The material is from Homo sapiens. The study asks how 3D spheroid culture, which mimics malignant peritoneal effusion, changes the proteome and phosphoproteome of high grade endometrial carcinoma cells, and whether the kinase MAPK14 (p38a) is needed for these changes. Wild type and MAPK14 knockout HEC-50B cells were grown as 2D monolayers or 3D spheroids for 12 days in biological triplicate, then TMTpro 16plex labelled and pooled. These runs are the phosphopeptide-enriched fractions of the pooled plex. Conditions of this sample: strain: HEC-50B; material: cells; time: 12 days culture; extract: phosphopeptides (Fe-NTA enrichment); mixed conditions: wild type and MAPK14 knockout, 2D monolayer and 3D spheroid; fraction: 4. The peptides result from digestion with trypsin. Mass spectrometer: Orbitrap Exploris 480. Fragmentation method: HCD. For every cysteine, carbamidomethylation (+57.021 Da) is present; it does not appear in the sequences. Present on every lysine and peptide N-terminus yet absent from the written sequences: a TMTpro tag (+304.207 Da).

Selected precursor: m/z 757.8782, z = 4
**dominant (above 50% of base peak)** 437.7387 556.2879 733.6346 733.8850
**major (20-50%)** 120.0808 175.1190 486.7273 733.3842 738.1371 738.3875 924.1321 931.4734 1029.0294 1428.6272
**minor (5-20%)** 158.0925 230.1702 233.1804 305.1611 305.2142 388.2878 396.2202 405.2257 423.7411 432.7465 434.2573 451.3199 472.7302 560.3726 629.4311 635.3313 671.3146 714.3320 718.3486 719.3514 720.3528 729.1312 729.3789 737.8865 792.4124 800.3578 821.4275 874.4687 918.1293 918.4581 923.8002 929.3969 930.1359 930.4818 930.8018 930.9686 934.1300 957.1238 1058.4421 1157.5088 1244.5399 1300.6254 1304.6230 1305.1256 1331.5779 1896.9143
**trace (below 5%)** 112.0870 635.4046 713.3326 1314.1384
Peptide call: ESNRT[+79.9663]PVKPSSVEEEDSFFR
Confidence in the match: confident, 99%
Could also be: -
Modified residues: phosphorylation on T5
Calculated monoisotopic mass: 3027.4836 Da
Error: +0.0 ppm
Matched intensity: 65%
Backbone bonds with an ion: 15 of 19
Source protein: AF4/FMR2 family member 4 (AFF4, Q9UHB7)
Location: 670-689
Protein's organism: Homo sapiens
Peptide ends: one end was not made by the enzyme
Residues whose order the peaks leave open: S2-N3, P6-V7, S17-F19
Assignments: 112.0870 = imm. R-NH3, 120.0808 = imm. F, 158.0925 = y1-NH3, 175.1190 = y1, 305.1611 = y2-NH3, 305.2142 = whole tag, 396.2202 = b4++, 434.2573 = b1, 437.7387 = b5-H3PO4++, 486.7273 = b5++, 556.2879 = y4, 629.4311 = PVK internal, 635.3313 = b3, 671.3146 = y5, 733.3842 = prec-H3PO4++++, 733.6346 = prec-H3PO4++++ isotope, 733.8850 = prec-H3PO4++++ 2nd isotope, 800.3578 = y6, 874.4687 = b5-H3PO4, 929.3969 = y7, 930.9686 = y13++, 931.4734 = y13++ isotope, 1029.0294 = y15++, 1058.4421 = y8, 1157.5088 = y9, 1244.5399 = y10, 1331.5779 = y11, 1428.6272 = y12